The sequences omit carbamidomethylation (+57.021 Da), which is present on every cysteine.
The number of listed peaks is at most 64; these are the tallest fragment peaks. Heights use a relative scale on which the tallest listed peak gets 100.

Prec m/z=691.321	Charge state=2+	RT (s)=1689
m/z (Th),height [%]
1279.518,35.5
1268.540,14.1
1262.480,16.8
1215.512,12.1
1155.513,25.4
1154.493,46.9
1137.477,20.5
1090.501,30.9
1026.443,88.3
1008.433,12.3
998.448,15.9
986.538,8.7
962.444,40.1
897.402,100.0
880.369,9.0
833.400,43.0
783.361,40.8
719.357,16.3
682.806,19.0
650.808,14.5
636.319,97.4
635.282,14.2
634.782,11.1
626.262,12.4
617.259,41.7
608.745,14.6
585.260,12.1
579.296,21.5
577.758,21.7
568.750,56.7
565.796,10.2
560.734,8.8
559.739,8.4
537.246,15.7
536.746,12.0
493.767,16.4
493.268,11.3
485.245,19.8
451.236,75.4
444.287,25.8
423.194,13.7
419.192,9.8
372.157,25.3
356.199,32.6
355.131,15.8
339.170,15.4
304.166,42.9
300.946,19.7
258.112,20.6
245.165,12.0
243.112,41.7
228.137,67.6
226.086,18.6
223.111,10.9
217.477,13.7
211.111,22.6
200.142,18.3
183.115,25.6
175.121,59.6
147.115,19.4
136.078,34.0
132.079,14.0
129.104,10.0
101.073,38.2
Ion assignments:
175.121 → y1
304.166 → y2
451.236 → y3
579.296 → y4
636.319 → y5
783.361 → y6
897.402 → y7
1026.443 → y8
1154.493 → y9
577.758 → y9²⁺
1268.540 → y10
634.782 → y10²⁺
228.137 → b2
356.199 → b3
485.245 → b4
719.357 → y6-CH4SO
833.400 → y7-CH4SO
880.369 → y7-NH3
962.444 → y8-CH4SO
1008.433 → y8-H2O
1090.501 → y9-CH4SO
1137.477 → y9-NH3
568.750 → y9-H2O²⁺
626.262 → y10-NH3²⁺
211.111 → b2-NH3
339.170 → b3-NH3
200.142 → a2
682.806 → prec-NH3²⁺
243.112 → NQ internal
258.112 → QE internal
372.157 → NQE internal
101.073 → imm Q
635.282 → y10²⁺ 13C
Hits:
1. INQENM[Oxidation]GQFER (99%)
PTMs: oxidation on M6; Share of listed intensity explained: 70%; Bond coverage: 10 of 10; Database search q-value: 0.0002; Taxon: Carnobacterium divergens; Precursor neutral mass: 1380.627 Da; Order taken from the database: none

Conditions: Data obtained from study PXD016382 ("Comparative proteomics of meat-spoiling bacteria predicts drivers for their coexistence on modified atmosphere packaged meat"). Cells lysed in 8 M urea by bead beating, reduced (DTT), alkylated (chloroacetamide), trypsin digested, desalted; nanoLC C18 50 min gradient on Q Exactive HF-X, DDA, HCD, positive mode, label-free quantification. Sample details: material: bacterial cells; medium: meat simulation medium; time: exponential growth phase. The digesting enzyme was trypsin. Acquisition: HCD on Q Exactive HF-X.